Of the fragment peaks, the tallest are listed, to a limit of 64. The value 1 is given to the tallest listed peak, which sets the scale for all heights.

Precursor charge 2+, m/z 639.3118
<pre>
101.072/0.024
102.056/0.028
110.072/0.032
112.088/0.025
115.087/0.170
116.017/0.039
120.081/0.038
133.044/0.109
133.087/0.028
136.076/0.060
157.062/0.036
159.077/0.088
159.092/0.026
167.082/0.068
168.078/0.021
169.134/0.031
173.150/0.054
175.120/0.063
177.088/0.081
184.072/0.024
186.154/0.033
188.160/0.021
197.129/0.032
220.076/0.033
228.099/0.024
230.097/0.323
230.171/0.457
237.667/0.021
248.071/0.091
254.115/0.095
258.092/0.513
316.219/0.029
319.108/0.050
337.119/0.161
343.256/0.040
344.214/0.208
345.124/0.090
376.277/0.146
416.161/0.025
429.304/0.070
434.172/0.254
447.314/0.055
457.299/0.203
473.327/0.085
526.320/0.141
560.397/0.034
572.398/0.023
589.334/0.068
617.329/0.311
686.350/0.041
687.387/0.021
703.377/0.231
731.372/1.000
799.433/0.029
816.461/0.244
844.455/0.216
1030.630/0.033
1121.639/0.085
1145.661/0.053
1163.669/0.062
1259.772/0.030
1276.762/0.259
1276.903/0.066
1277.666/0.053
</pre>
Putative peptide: [TMT6plex]-NLC[Carbamidomethyl]NIPC[Carbamidomethyl]SA
ID confidence: 99%
Calculated mass: 1276.6107 Da
Intensity explained: 55%
Backbone bonds with an ion: 7 of 8
Organism: Gallus gallus
Order not fixed by the main ion series: S8-A9
Ions assigned:
  177.088 y2 +SA
  337.119 y3 +C[Carbamidomethyl]
  434.172 y4 +P
  344.214 b1 +[TMT6plex]-N
  457.299 b2 +L
  617.329 b3 +C[Carbamidomethyl]
  731.372 b4 +N
  844.455 b5 +I
  159.077 y2-H2O
  319.108 y3-H2O
  416.161 y4-H2O
  316.219 a1
  429.304 a2
  589.334 a3
  703.377 a4
  816.461 a5
  345.124 internal PC[Carbamidomethyl]S
  133.044 immonium C(cam)
  230.171 tag ion

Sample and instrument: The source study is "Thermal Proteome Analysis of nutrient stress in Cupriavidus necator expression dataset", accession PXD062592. Source species: Cupriavidus necator H16. Sample conditions: strain: H16; material: cells. Digest: trypsin. The mass spectrometer was Q Exactive. Fragments with a clear isotope pattern were recalculated as singly charged ions.